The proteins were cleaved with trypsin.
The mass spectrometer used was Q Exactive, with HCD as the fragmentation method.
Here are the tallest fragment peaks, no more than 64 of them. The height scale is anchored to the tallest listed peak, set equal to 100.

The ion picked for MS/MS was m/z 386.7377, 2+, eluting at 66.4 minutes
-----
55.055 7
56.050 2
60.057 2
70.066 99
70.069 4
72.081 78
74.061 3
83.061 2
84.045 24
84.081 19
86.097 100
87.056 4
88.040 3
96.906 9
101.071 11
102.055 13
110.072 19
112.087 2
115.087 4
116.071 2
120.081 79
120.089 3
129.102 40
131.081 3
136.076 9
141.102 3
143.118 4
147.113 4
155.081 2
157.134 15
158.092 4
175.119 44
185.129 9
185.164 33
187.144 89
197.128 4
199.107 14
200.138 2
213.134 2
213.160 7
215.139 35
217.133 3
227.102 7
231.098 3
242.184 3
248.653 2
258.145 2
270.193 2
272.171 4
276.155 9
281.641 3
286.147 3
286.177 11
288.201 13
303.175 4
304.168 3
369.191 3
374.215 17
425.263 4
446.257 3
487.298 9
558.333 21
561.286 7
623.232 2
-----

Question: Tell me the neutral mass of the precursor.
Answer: The m/z less the proton mass (1.00728), all multiplied by 2, is 771.461 Da.

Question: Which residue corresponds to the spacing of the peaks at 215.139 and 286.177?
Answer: The interval measures 71.038 and matches alanine (A), residue mass 71.037.

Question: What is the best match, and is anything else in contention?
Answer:
1. TLAIAAGR	secure, 99%

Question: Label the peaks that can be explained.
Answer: 74.061: a1+, 86.097: imm. L/I, 112.087: imm. R-NH3, 158.092: y1-NH3+, 175.119: y1+, 187.144: a2+, 197.128: b2-H2O+, 215.139: b2+, 286.147: y3-NH3+, 286.177: b3+, 303.175: y3+, 374.215: y4+, 487.298: y5+, 558.333: y6+

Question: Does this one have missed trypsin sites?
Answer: No.

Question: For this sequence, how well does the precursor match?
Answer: The mass error is +0.7 ppm, as the calculated m/z is 386.7374.